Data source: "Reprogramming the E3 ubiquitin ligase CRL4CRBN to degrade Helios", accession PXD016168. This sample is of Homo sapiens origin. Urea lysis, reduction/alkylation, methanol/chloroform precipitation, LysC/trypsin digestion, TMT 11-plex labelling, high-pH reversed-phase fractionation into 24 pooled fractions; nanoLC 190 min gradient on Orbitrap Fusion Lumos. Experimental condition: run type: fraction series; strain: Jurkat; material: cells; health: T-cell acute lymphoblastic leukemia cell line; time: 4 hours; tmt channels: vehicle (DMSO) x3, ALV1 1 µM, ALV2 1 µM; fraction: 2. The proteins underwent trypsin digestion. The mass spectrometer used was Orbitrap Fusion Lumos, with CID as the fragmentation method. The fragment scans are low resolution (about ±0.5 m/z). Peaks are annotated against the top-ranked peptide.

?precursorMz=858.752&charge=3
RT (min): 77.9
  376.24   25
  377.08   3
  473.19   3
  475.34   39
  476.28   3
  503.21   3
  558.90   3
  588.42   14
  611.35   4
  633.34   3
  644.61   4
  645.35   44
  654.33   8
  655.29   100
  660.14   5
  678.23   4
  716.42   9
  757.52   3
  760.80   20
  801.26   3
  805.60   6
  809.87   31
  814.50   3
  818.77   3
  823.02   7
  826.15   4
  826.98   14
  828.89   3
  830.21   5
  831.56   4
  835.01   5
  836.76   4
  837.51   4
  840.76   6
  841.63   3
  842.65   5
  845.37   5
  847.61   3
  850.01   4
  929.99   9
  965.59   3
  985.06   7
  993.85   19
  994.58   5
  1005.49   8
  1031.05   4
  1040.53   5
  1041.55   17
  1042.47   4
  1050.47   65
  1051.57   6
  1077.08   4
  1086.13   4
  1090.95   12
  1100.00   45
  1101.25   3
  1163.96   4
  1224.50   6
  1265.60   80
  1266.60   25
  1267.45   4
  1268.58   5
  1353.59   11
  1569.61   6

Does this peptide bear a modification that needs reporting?
Yes, as follows: carbamidomethylation on C16 and a TMT 6/10/11-plex tag on K21.

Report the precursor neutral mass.
That works out to 2573.234 Da: (m/z − 1.00728) × 3.

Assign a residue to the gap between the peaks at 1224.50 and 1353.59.
The spacing of 129.09 matches glutamate (E), whose residue mass is 129.04.

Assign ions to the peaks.
376.24 y1, 475.34 y2, 588.42 y3, 845.37 y5, 1005.49 y6, 611.35 y8^2+, 965.59 y15^2+, 1031.05 y16^2+, 645.35 b6, 1224.50 b12, 1353.59 b13, 1569.61 b15, 993.85 b18^2+, 1050.47 b19^2+, 1100.00 b20^2+, 809.87 y20-18^3+, 1041.55 b19-18^2+, 1090.95 b20-18^2+, 716.42 y4 or b7, 929.99 b17^2+ or y14^2+, 377.08 y1 isotope, 476.28 y2 isotope

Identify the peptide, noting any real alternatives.
ELAEAMAAQHTAESEC(cam)EQLVK(tmt) (confidence 99%)